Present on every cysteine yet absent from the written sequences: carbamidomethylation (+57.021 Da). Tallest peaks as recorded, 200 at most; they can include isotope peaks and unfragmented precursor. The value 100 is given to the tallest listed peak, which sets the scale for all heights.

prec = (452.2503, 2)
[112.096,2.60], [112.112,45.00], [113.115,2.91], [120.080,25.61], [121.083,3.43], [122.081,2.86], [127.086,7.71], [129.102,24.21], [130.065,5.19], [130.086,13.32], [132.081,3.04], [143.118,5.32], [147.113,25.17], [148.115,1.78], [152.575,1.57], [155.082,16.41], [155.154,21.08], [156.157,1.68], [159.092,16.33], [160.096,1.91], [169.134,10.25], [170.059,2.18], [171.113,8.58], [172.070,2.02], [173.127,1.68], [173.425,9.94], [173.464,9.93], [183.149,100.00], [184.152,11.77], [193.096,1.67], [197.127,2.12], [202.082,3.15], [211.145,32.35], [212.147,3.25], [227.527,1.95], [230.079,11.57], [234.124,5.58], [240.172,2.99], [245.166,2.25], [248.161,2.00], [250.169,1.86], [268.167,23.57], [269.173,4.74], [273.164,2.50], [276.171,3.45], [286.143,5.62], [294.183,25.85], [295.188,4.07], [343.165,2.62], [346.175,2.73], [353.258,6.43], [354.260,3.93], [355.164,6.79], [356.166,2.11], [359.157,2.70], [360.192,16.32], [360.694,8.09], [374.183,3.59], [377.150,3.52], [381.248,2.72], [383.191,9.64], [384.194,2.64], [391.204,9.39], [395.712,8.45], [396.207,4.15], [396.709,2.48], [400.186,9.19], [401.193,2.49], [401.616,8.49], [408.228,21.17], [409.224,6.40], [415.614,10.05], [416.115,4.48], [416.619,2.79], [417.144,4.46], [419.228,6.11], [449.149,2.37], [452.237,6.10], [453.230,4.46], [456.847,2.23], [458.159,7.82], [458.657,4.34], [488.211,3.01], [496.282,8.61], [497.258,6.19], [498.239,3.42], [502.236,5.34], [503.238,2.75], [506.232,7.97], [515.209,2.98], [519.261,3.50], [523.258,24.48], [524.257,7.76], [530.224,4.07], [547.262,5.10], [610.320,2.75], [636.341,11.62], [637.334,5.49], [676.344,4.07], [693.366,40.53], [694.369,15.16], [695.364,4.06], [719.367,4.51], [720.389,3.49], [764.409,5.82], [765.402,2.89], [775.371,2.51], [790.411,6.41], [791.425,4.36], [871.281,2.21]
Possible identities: no reliable match
Neutral mass: 902.486 Da

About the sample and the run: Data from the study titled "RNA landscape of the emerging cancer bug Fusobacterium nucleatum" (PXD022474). This sample is of Fusobacterium nucleatum subsp. nucleatum ATCC 23726 origin. Sample details: strain: ATCC 23726. The digest was prepared with trypsin. MS instrument: Orbitrap Fusion | fragmentation: HCD.